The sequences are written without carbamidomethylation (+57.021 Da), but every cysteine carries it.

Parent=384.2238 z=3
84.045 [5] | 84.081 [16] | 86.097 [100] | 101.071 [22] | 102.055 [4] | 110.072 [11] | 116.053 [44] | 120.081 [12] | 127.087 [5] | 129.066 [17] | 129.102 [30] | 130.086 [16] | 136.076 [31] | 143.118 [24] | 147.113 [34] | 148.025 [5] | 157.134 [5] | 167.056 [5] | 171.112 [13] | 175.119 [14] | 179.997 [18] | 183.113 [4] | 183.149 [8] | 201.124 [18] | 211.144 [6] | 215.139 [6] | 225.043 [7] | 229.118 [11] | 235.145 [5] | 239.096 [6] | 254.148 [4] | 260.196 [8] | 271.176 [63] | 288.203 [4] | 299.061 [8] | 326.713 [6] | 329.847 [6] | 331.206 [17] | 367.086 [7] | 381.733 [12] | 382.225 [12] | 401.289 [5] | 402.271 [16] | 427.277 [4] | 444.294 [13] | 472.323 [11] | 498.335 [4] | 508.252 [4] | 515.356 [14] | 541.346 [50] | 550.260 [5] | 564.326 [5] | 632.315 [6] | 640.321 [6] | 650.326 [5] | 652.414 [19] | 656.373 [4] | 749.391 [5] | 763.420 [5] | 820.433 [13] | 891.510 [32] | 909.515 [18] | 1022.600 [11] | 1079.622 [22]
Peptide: AGLEQHIAALK
Estimated probability: 99%
Modified residues: none
Formula: C51H87N15O15
Calculated mass: 1149.6506 Da
Measured neutral mass: 1149.650 Da
Fragment matches:
147.113 → y1
260.196 → y2
402.271 → y4
515.356 → y5
652.414 → y6
326.713 → y6^2+
909.515 → y8
1022.600 → y9
1079.622 → y10
129.066 → b2
749.391 → b7
820.433 → b8
129.102 → y1-H2O
130.086 → y1-NH3
382.225 → y7-NH3^2+
891.510 → y8-H2O
101.071 → a2
143.118 → internal GL-CO
171.112 → internal GL
508.252 → internal LEQH
84.045 → Imm-E-H2O
84.081 → Imm-K-NH3
86.097 → Imm-L/I
102.055 → Imm-E
110.072 → Imm-H

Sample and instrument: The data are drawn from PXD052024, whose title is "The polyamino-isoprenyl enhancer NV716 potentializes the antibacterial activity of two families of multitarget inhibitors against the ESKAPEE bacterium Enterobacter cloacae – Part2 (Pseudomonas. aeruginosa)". The biological source of the sample is Pseudomonas aeruginosa BWHPSA046. The sample: strain: PAO1; material: total cell lysate; extract: streptavidin enrichment of desthiobiotin-clicked proteins. Protein cleavage by trypsin. The experiment used Q Exactive Plus as its mass spectrometer. Peaks come from MaxQuant's processed lists, in which most multiply charged fragments are given as 1+.